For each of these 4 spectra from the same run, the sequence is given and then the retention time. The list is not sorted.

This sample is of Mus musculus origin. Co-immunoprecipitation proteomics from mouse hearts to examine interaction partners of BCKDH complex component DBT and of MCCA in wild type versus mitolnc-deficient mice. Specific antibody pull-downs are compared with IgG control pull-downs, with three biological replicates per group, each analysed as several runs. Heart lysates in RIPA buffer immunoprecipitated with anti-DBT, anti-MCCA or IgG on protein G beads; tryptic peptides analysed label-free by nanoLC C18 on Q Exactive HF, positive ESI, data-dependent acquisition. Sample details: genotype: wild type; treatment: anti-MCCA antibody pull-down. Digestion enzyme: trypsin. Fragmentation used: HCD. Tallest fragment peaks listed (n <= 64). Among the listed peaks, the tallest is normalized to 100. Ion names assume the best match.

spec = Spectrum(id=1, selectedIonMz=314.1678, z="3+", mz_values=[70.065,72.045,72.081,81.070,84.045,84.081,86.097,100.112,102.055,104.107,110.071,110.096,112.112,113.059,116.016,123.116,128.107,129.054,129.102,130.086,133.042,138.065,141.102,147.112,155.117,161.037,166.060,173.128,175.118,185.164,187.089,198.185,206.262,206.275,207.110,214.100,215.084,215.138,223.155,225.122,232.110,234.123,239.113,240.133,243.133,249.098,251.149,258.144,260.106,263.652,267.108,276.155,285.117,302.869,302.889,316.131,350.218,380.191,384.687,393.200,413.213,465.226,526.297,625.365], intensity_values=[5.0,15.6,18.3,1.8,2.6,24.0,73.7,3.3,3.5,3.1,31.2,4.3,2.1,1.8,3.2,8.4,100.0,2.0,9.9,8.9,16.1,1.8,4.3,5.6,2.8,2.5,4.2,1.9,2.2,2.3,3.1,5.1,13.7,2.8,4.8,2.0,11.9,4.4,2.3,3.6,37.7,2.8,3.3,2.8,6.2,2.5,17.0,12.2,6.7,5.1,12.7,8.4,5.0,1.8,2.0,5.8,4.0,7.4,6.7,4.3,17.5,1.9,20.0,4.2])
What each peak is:
- 128.107: a1
- 86.097: L/I immonium
- 232.110: C[+57.0215]V-28 internal
- 110.071: H immonium
- 84.081: K-17 immonium
- 526.297: y4
- 72.081: V immonium
- 413.213: y3
- 251.149: LH internal
- 133.042: C(cam) immonium
- 267.108: HE internal
- 258.144: y2-18
- 129.102: y1-18
- 130.086: y1-17
- 276.155: y2
- 380.191: LHE internal
- 260.106: C[+57.0215]V internal
- 384.687: y6-17^2+
- 316.131: b2
- 147.112: y1
- 263.652: y4^2+
- 207.110: y3^2+
- 393.200: y6^2+
- 625.365: y5
- 350.218: VLH internal
- 102.055: E immonium
- 239.113: HE-28 internal
- 84.045: E-18 immonium
- 249.098: HE-18 internal
- 223.155: LH-28 internal
Suggested sequence: [+42.0106]-LC[+57.0215]VLHEK
Est. probability: 90%
RT (min): 16.9

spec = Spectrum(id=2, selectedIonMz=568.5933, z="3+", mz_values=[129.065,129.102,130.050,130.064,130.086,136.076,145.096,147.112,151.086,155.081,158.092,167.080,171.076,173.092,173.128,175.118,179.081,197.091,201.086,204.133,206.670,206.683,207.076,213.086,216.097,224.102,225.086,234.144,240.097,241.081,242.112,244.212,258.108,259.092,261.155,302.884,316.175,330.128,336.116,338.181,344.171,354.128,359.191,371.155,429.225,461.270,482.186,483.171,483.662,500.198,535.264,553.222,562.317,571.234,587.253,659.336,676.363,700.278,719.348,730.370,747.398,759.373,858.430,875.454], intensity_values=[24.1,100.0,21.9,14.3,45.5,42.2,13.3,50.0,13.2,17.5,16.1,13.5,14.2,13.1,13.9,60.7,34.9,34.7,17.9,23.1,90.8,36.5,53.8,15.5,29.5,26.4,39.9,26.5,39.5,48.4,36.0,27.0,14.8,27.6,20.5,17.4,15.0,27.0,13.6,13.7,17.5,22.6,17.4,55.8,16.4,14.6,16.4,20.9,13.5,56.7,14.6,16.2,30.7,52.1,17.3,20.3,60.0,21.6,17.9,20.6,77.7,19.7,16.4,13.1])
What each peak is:
- 129.102: y1-18
- 747.398: y7
- 676.363: y6
- 500.198: b4
- 371.155: b3
- 571.234: b5
- 147.112: y1
- 241.081: EE-18 internal
- 130.086: y1-17
- 225.086: b2-17
- 240.097: EQ-18 internal
- 242.112: b2
- 562.317: y5
- 216.097: NT internal
- 259.092: EE internal
- 330.128: AEE internal
- 234.144: y2
- 224.102: b2-18
- 354.128: b3-17
- 700.278: b6
- 483.171: b4-17
- 730.370: y7-17
- 659.336: y6-17
- 201.086: AE internal
- 858.430: y8-17
- 482.186: b4-18
- 429.225: y8-18^2+
- 553.222: b5-18
- 258.108: EQ internal
- 461.270: y4
- 171.076: b1
- 875.454: y8
- 173.092: AE-28 internal
Suggested sequence: [+42.0106]-QAEEAEEQANTNLSK
Est. probability: 90%
RT (min): 11.7

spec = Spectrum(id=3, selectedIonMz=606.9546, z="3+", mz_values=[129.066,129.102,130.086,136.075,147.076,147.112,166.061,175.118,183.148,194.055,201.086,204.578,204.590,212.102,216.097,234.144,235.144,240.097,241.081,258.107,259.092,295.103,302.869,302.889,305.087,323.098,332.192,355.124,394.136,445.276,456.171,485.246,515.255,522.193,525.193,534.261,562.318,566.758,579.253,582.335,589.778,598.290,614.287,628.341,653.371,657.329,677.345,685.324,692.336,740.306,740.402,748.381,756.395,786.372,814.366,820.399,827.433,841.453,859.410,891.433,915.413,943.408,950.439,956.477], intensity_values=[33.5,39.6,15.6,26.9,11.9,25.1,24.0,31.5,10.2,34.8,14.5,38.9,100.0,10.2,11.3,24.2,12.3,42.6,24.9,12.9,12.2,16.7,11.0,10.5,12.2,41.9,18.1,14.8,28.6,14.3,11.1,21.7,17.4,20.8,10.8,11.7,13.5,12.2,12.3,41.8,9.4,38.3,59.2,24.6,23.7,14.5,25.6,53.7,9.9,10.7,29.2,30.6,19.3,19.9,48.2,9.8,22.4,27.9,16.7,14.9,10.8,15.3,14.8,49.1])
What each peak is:
- 614.287: b5
- 685.324: b6
- 814.366: b7
- 129.102: y1-18
- 748.381: y7
- 677.345: y6
- 147.112: y1
- 234.144: y2
- 485.246: b4
- 786.372: a7
- 859.410: y8-17
- 130.086: y1-17
- 943.408: b8
- 657.329: a6
- 562.318: y5
- 915.413: a8
Suggested sequence: RQAEEAEEQAN[+0.9840]TNLSK
Est. probability: 95%
RT (min): 9.5

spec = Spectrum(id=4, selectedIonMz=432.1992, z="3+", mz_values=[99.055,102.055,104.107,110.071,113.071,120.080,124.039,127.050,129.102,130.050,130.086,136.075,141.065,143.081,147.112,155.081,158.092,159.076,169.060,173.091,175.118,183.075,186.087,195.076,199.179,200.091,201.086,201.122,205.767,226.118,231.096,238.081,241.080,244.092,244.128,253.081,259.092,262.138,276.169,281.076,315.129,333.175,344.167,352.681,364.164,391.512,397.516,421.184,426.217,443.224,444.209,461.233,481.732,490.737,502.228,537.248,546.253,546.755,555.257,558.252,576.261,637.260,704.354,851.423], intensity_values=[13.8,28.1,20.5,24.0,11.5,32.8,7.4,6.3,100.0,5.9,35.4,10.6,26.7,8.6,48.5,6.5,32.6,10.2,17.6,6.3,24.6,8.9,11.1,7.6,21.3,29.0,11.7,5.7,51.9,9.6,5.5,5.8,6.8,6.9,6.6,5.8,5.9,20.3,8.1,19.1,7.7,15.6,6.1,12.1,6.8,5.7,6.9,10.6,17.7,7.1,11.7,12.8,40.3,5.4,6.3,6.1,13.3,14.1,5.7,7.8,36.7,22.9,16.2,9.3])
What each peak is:
- 129.102: y1-18
- 147.112: y1
- 481.732: y8-18^2+
- 576.261: y5
- 130.086: y1-17
- 120.080: F immonium
- 158.092: a2
- 102.055: E immonium
- 262.138: y2
- 426.217: y7^2+
- 169.060: b2-17
- 704.354: y6
- 333.175: y3
- 546.755: y9-18^2+ M+1
- 546.253: y9-18^2+
- 461.233: y4
- 352.681: y6^2+
- 201.086: AE internal
- 444.209: y4-17
- 186.087: b2
- 851.423: y7
- 183.075: AE-18 internal
- 276.169: FK internal
- 558.252: y5-18
- 315.129: b3
- 443.224: y4-18
- 244.092: DQ internal
- 241.080: EQ[+0.9840]-18 internal
- 244.128: y2-18
- 173.091: AE-28 internal
- 344.167: y6-17^2+
- 259.092: EQ[+0.9840] internal
- 555.257: y9^2+
- 231.096: EQ[+0.9840]-28 internal
- 490.737: y8^2+
Suggested sequence: NAEQ[+0.9840]FKDQADK
Est. probability: 99%
RT (min): 7.3